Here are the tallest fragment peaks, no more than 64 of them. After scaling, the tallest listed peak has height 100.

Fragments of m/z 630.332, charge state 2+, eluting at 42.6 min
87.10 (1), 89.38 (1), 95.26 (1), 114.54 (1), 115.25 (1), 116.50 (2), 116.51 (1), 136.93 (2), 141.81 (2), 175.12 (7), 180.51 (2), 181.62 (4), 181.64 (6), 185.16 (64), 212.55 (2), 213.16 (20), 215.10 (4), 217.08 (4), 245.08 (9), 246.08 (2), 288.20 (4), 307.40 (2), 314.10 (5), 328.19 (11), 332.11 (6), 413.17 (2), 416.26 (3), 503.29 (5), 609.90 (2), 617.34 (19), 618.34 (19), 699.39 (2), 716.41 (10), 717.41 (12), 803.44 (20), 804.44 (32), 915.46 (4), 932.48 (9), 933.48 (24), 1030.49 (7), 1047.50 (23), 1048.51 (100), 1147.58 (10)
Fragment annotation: 175.12 -> y1, 288.20 -> y2, 416.26 -> y3, 503.29 -> y4, 617.34 -> y5, 716.41 -> y6, 803.44 -> y7, 932.48 -> y8, 1047.50 -> y9, 213.16 -> b2, 328.19 -> b3, 1030.49 -> y9-NH3, 185.16 -> a2, 215.10 -> internal-VD, 217.08 -> internal-ES, 245.08 -> internal-DE, 314.10 -> internal-DES-H2O, 332.11 -> internal-DES
Candidates, best first: {"LVDESVNSQLR": "99%"}
PTMs: none; Formula: C52H90N16O20; Calculated mass: 1258.6517 Da; Bonds covered: 9 of 10; Precursor neutral mass: 1258.649 Da; Residues the ladder does not order: L1-V2

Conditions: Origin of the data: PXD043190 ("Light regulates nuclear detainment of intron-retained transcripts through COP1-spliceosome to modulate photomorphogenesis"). Sample: Arabidopsis thaliana. The sample: genotype: DCS1 overexpression (YFP tag); treatment: immunoprecipitation bait DCS1 (YFP tag). Digestion of the proteins employed trypsin. Fragmentation was carried out by HCD, with Orbitrap Fusion as the instrument.